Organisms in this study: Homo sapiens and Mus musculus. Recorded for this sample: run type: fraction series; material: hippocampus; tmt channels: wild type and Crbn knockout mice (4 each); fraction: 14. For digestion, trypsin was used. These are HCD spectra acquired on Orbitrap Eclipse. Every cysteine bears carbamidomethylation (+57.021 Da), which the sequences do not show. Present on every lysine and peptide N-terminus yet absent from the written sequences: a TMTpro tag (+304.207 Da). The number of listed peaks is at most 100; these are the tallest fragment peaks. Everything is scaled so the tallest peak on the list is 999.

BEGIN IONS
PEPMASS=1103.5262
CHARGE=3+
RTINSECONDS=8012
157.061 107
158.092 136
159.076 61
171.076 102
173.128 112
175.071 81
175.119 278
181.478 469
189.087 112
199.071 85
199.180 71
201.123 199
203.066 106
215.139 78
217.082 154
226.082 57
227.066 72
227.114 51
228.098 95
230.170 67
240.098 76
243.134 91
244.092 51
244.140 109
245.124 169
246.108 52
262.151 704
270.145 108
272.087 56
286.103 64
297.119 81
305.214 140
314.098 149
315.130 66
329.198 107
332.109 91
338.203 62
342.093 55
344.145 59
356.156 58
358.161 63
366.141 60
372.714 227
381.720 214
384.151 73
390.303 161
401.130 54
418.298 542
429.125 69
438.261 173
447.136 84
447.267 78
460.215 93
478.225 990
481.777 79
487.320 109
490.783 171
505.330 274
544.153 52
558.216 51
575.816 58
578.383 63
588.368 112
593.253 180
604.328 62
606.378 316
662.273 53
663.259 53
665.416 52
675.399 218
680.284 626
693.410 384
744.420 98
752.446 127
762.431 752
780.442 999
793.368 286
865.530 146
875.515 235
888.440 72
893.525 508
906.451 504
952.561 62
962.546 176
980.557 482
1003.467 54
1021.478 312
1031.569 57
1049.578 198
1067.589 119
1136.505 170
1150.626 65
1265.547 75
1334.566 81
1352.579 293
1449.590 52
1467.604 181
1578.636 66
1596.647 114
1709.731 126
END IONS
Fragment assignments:
int SS-H2O	157.061
y1-NH3	158.092
int TG	159.076
int ST-H2O	171.076
int SL-CO	173.128
int SS	175.071
y1	175.119
int ST	189.087
int SE-H2O	199.071
int SL	201.123
int DS	203.066
int LE-CO	215.139
int SE	217.082
int STG-H2O	228.098
int LE	243.134
y2-H2O	244.140
y2-NH3	245.124
int STG	246.108
y2	262.151
cleaved tag	305.214
int EDS-H2O	314.098
int EDS	332.109
int DDL	344.145
int LED	358.161
a1	390.303
b1	418.298
int DSED	447.136
y4-H2O	460.215
y4	478.225
b2-H2O	487.320
b2	505.330
a3	578.383
b3-H2O	588.368
y5	593.253
b3	606.378
y6-H2O	662.273
y6-NH3	663.259
a4	665.416
b4-H2O	675.399
y6	680.284
b4	693.410
a5	752.446
b5-H2O	762.431
b5	780.442
y7	793.368
a6	865.530
b6-H2O	875.515
y8-H2O	888.440
b6	893.525
y8	906.451
a7	952.561
b7-H2O	962.546
b7	980.557
y9-H2O	1003.467
y9	1021.478
b8-H2O	1049.578
b8	1067.589
y10	1136.505
b9-H2O	1150.626
y11	1265.547
y12-H2O	1334.566
y12	1352.579
y13-H2O	1449.590
y13	1467.604
y14-H2O	1578.636
y14	1596.647
y15	1709.731
Proposed peptides:
1) LSTSSLSSTGSSSLLEDSEDDLLSDSESR	confident
Modified residues: only the fixed ones
Elemental formula: C127[13C]7H223N33[15N]2O61
Monoisotopic mass: 3307.5599 Da
Mass error: -1.0 ppm
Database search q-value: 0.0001
Source protein: Inositol-trisphosphate 3-kinase A (Itpka, Q8R071)
Species: Mus musculus
Residues the ladder does not order: T9-L14, S26-E27